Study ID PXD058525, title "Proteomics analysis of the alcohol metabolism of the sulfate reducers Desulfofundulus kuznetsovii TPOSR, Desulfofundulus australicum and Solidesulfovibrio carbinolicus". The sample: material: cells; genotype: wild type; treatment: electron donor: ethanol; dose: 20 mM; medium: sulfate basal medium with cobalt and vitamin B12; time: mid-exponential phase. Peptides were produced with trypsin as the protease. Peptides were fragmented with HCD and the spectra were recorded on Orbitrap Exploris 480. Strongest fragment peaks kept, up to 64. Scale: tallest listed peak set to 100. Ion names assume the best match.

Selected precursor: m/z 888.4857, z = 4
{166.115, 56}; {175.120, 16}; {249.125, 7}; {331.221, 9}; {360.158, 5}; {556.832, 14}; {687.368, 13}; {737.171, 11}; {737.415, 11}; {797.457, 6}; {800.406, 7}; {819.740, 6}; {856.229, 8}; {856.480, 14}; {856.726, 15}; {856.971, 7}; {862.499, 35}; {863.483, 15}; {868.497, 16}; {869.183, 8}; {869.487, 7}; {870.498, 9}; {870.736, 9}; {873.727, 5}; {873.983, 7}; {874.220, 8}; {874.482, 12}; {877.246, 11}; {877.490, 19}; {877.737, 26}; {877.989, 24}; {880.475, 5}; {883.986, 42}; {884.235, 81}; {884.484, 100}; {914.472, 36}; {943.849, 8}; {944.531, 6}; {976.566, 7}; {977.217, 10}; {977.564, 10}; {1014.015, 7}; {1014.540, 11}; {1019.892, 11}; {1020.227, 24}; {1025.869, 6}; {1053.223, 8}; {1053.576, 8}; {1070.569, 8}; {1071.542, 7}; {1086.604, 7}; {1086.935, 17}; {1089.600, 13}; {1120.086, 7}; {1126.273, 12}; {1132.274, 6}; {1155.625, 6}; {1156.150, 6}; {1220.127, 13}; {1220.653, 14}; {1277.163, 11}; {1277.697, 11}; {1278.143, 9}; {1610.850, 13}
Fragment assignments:
mz,ion
175.120,y1 +R
331.221,y2 +R
166.115,y2^2
556.832,y9^2
862.499,y15^2
976.566,y17^2 +ID
1089.600,y19^2 +PE
868.497,y22^3 +IRR
856.229,y29^4
687.368,b11^2
800.406,b13^2 +PE
914.472,b15^2 +ID
1014.015,b17^2 +AQ
1070.569,b18^2 +L
1120.086,b19^2 +V
1155.625,b20^2 +A
1220.127,b21^2 +E
1277.163,b22^2 +N
1610.850,b28^2
1126.273,b29^3 +R
797.457,y6-NH3
360.158,b3-H2O
249.125,a2
883.986,precursor-H2O^4
884.235,precursor-NH3^4
856.480,y29^4 13C
856.726,y29^4 13C2
856.971,y29^4 13C3
884.484,precursor-NH3^4 13C
Candidate: EFTVEVNEIRRPEIDAQLVAENIALQLERR (90%)
Modified residues: none | Theoretical neutral mass: 3549.8903 Da | Precursor mass error: +6.6 ppm | Backbone bonds with an ion: 13 of 29 | From protein: Small ribosomal subunit protein uS3 (rpsC, A0A4P6HMI5) | Residues: 97-126 | Observed mass: 3549.914 Da | Order not fixed by the main ion series: F2-E8, I9-R11, P12-E13, I14-D15, A16-Q17, I23-E28